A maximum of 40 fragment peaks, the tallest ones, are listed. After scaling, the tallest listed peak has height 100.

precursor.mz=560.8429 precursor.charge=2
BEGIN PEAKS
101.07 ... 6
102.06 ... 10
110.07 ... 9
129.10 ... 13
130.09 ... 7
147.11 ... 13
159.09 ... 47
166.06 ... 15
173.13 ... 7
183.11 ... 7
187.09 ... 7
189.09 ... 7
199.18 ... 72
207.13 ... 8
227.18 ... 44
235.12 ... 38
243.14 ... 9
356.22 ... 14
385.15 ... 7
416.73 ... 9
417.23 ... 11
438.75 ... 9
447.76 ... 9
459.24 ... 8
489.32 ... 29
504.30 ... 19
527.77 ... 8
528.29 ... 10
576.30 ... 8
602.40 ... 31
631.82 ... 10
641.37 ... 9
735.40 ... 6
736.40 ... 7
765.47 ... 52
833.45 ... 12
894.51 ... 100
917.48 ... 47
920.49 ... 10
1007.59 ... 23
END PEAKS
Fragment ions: 102.06 (imm. E); 129.10 (y1-H2O); 130.09 (y1-NH3); 147.11 (y1); 199.18 (a2); 227.18 (b2); 243.14 (LE internal); 356.22 (b3); 438.75 (y7-H2O^2+); 447.76 (y7^2+); 489.32 (y4); 504.30 (y8^2+); 602.40 (y5); 765.47 (y6); 894.51 (y7); 1007.59 (y8)
Leading candidate: ILEYLSVRK - firm
Calculated mass: 1119.6652 Da; Matched intensity: 59%; Bond coverage: 6 of 8; Order taken from the database: S6-R8

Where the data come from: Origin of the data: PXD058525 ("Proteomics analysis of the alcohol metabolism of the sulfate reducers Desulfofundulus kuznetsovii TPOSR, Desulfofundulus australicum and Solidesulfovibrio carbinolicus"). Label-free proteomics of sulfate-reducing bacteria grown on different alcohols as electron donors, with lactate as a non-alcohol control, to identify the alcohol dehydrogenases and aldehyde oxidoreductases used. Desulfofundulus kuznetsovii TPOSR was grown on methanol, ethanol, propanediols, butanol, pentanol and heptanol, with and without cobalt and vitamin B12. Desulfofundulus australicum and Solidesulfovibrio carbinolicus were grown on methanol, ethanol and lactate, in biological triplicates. The sample: material: cells; genotype: wild type; treatment: electron donor: ethanol; dose: 20 mM; medium: sulfate basal medium with cobalt and vitamin B12; time: mid-exponential phase. Protein digestion was performed with trypsin. Data were collected with HCD fragmentation on Orbitrap Exploris 480.